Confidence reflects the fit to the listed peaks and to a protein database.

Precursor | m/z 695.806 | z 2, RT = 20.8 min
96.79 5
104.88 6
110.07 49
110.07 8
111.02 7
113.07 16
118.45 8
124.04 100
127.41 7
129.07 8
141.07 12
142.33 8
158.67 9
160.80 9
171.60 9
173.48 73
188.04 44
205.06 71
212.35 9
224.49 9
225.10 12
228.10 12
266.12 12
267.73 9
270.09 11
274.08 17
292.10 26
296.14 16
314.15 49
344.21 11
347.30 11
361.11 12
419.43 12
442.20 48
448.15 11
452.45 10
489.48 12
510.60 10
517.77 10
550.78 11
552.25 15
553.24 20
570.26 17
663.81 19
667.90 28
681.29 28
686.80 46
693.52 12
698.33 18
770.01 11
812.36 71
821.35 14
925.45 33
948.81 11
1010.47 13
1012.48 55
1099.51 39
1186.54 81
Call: GM(+15.99)SSSLNQQGAHSA
How sure: 0.99
Modifications: oxidation on M2; Formula: C53H87N19O23S; Matched intensity: 61%; Bonds covered: 9 of 13; Organism: Homo sapiens; Neutral mass: 1389.597 Da; Residues whose order the peaks leave open: G1-M2, G10-A11, H12-A14
Interpreted peaks: 110.07: immonium H, 129.07: internal GA, 141.07: b2-CH4SO, 205.06: b2, 225.10: internal HS, 228.10: b3-CH4SO, 266.12: internal GAH, 274.08: b3-H2O, 292.10: b3, 296.14: y3-H2O, 314.15: y3, 361.11: b4-H2O, 442.20: y5, 448.15: b5-H2O, 552.25: y6-H2O, 553.24: y6-NH3, 570.26: y6, 663.81: p-CH4SO++, 681.29: y7-NH3, 686.80: p-H2O++, 698.33: y7, 812.36: y8, 821.35: b8, 925.45: y9, 1012.48: y10, 1099.51: y11, 1186.54: y12

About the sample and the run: Sampled organism(s): Homo sapiens. Sample conditions: run type: fraction series; strain: SK-N-MC expressing HLA-A*02:01; material: cells; health: Ewing sarcoma; treatment: interferon gamma; dose: 100 IU/mL; time: 24 h; extract: HLA class I peptides (bb7.2 immunoprecipitation); fraction: 9. Take into account that no protease digestion was applied to these peptides. Peptides were fragmented with HCD and the spectra were recorded on Orbitrap Fusion.